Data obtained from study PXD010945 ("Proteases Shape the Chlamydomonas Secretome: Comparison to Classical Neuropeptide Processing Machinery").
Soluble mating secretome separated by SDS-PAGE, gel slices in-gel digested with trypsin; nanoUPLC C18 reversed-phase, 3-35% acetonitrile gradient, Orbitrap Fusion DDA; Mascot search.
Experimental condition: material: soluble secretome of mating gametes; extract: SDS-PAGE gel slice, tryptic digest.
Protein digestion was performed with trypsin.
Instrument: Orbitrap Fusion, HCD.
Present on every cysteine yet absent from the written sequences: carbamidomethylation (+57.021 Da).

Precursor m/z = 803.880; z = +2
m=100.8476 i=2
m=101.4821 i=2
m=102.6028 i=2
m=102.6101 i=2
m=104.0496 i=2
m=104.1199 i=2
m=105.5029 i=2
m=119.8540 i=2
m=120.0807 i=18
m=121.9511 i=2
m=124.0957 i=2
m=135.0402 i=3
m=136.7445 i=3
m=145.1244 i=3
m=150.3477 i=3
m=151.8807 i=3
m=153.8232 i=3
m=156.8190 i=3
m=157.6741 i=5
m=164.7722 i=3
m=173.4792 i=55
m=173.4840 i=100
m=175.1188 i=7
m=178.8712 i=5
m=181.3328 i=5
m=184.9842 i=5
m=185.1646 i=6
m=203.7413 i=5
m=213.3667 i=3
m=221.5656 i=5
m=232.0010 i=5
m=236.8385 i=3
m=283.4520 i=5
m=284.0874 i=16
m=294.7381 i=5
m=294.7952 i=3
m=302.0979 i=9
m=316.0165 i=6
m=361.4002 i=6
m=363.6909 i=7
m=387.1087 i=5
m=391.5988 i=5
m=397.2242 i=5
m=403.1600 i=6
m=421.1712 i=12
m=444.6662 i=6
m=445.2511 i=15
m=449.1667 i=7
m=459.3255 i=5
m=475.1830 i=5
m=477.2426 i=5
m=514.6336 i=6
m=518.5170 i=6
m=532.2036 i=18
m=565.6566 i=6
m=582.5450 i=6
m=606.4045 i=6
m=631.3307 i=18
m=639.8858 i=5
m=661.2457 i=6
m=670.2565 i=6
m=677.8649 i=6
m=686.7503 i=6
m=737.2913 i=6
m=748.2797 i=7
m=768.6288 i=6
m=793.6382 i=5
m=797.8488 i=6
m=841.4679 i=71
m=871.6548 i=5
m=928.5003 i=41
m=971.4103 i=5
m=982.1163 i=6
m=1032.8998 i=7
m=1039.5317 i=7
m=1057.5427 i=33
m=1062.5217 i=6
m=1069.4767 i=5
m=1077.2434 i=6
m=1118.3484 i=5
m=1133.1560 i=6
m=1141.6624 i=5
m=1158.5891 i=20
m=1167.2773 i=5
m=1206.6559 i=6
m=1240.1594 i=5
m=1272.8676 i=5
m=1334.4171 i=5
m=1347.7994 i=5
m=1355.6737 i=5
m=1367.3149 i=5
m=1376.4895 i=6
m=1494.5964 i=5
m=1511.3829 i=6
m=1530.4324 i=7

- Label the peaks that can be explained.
  175.1188 y1 +R, 445.2511 y4 +GNV, 631.3307 y5 +W, 841.4679 y7 +PL, 928.5003 y8 +S, 1057.5427 y9 +E, 1158.5891 y10 +T, 302.0979 b3 +EGD, 449.1667 b4 +F, 1039.5317 y9-H2O, 284.0874 b3-H2O, 532.2036 b5-H2O, 661.2457 b6-H2O, 748.2797 b7-H2O, 421.1712 a4, 397.2242 internal PLW, 120.0807 F immonium

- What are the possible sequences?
  EGDFTESPLWGNVR - high

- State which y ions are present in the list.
  y1, y4, y5, y7, y8, y9 and y10.

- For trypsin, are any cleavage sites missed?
  No, none.

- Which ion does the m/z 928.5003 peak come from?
  The peak at m/z 928.5003 is y8: the last 8 residues (SPLWGNVR), charge 1+.